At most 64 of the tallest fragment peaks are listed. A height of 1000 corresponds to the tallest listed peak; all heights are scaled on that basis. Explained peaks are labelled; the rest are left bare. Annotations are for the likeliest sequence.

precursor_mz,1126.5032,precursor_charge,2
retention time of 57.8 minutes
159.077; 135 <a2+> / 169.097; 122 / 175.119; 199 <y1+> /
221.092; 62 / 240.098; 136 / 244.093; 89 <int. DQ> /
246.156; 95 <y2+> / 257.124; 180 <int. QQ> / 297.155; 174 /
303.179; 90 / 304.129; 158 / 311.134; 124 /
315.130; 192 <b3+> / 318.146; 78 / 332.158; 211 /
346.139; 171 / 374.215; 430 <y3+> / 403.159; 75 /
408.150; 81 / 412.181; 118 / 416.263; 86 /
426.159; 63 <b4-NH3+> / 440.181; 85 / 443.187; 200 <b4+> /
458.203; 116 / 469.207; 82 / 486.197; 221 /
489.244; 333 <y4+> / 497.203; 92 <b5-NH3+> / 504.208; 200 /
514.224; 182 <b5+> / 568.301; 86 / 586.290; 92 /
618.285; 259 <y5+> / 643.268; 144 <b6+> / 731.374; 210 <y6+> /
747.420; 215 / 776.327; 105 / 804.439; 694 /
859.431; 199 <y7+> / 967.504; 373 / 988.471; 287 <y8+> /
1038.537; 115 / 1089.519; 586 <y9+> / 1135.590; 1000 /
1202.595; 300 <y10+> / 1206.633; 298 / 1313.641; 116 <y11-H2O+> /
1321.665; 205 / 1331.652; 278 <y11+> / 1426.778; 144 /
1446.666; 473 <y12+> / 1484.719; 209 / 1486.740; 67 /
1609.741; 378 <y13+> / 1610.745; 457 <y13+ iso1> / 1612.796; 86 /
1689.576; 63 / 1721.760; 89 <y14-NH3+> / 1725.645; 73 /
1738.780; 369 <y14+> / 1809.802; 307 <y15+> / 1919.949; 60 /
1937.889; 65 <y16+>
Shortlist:
#1 ADQQAEYDELTEQLEDQAR, high, 99%
Modifications: none
Chemical formula: C92H142N26O40
Share of listed intensity explained: 52%
Order taken from the database: A1-Q3

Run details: Proteins were digested with trypsin. Tandem mass spectra were obtained by HCD.